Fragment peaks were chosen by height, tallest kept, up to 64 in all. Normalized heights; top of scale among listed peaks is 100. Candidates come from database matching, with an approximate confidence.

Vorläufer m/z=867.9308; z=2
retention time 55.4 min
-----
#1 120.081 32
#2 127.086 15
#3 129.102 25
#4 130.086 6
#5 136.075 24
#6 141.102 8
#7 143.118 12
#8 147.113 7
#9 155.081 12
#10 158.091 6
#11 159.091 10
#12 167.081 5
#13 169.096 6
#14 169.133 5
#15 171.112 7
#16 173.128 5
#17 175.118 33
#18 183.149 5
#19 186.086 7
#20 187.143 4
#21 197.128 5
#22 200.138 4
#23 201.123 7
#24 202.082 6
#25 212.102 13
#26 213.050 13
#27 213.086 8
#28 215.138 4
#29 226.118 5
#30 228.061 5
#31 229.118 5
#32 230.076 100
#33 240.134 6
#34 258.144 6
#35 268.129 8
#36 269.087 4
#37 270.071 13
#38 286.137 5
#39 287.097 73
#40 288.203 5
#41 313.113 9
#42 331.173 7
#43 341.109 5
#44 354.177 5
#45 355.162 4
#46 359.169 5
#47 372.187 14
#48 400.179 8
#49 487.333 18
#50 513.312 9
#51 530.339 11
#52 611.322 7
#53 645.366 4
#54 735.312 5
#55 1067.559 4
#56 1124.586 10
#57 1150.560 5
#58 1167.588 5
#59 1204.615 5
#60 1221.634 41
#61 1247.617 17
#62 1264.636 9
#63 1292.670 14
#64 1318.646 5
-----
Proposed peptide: not identified
Neutral mass: 1733.847 Da

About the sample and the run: Protease for the digest: trypsin. Ion dissociation was performed by HCD.